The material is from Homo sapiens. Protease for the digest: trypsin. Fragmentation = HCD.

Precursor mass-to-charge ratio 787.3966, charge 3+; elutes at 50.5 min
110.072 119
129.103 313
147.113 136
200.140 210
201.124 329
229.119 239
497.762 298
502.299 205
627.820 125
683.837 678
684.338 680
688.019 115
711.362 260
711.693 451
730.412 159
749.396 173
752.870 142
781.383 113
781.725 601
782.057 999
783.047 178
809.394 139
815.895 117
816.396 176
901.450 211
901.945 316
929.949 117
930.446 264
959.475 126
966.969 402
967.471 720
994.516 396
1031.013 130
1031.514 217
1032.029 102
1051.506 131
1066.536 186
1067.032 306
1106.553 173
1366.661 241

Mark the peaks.
147.113 y1; 502.299 y4; 730.412 y6; 959.475 y8; 1106.553 y9; 1366.661 y11; 683.837 y11++; 809.394 y13++; 901.450 y15++; 966.969 y16++; 1031.013 y17++; 994.516 b9; 497.762 b9++; 627.820 b11++; 815.895 b14++; 929.949 b16++; 129.103 y1-H2O; 781.383 parent-H2O+++; 781.725 parent-NH3+++; 201.124 int DL-CO; 229.119 int DL; 110.072 imm. H; 684.338 y11++ isotope; 782.057 parent-NH3+++ isotope; 816.396 b14++ isotope; 901.945 y15++ isotope; 967.471 y16++ isotope; 1031.514 y17++ isotope

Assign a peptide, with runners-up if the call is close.
[Acetyl]-ISGKMALNHPYFNDLDNQIK
Probability: 99%